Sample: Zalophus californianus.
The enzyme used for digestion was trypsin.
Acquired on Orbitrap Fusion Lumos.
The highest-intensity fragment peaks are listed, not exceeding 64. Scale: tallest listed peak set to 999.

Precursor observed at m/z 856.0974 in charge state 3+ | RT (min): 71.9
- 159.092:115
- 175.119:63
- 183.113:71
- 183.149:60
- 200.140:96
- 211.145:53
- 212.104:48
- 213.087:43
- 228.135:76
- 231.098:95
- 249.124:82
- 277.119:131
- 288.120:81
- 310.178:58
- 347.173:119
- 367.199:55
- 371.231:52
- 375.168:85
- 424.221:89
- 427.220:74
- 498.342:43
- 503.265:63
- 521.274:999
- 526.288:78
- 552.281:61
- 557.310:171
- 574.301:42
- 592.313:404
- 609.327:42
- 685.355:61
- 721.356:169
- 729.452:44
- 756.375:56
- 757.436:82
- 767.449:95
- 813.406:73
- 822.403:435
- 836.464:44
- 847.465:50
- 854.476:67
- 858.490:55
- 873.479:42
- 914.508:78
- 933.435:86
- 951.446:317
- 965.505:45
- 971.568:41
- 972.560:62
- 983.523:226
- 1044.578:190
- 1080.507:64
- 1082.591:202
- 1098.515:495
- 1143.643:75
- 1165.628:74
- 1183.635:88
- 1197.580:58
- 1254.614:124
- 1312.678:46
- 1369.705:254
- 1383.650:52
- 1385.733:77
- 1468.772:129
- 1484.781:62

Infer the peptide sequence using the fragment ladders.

In neutral form, the 3+ precursor at m/z 856.0974 has a mass of 2565.270 Da.

y series, read from the C-terminus, beginning at water plus a proton (19.018):
y2 310.178: +291.160 = a gap, perhaps K + Y
y3 367.199: +57.021 = G
y4 424.221: +57.022 = G
y5 521.274: +97.053 = P
y6 592.313: +71.039 = A
y7 721.356: +129.043 = E
y8 822.403: +101.047 = T
y9 951.446: +129.043 = E
y10 1098.515: +147.069 = F
y11 1197.580: +99.065 = V
y12 1254.614: +57.034 = G
y13 1383.650: +129.036 = E
Last y -> MH+ (whole peptide): 1182.63 = residues left unassigned

Starting from a proton (1.007), the b series reads from the N-terminus:
b? 371.231: +370.224 = residues left unassigned
b? 557.310: +186.079 = W
b? 767.449: +210.139 = a gap, perhaps L/I + P
b? 854.476: +87.027 = S
b? 983.523: +129.047 = E
b? 1082.591: +99.068 = V
b? 1183.635: +101.044 = T
b? 1312.678: +129.043 = E
b? 1369.705: +57.027 = G
b? 1468.772: +99.067 = V

These steps get as far as [gap 370.224]W[gap 210.139]SEVTEGVFETEAPGG[gap 291.160], leaving the gaps open.

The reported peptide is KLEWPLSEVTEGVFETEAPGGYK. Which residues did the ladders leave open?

370.224 Da is KLE, whose residues add up to 370.222.
210.139 Da is PL, whose residues add up to 210.137.
291.160 Da is YK, whose residues add up to 291.158.
Its calculated mass is 2565.264 Da, and the precursor gives 2565.270.

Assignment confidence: secure
Peak assignments: 310.18 (y2 +YK) | 367.20 (y3 +G) | 424.22 (y4 +G) | 521.27 (y5 +P) | 592.31 (y6 +A) | 721.36 (y7 +E) | 822.40 (y8 +T) | 951.45 (y9 +E) | 1098.52 (y10 +F) | 1197.58 (y11 +V) | 1254.61 (y12 +G) | 1383.65 (y13 +E) | 371.23 (b3 +KLE) | 557.31 (b4 +W) | 767.45 (b6 +PL) | 854.48 (b7 +S) | 983.52 (b8 +E) | 1082.59 (b9 +V) | 1183.64 (b10 +T) | 1312.68 (b11 +E) | 1369.71 (b12 +G) | 685.36 (b12²⁺) | 1468.77 (b13 +V) | 933.44 (y9-H2O) | 1080.51 (y10-H2O) | 836.46 (b7-H2O) | 965.51 (b8-H2O) | 1165.63 (b10-H2O) | 183.15 (int. PL-CO) | 211.15 (int. PL) | 212.10 (int. PGG) | 213.09 (int. TE-H2O) | 231.10 (int. TE) | 249.12 (int. FE-CO) | 277.12 (int. FE) | 288.12 (int. TEG) | 375.17 (int. PGGY) | 427.22 (int. PLSE) | 526.29 (int. PLSEV) | 159.09 (immonium W)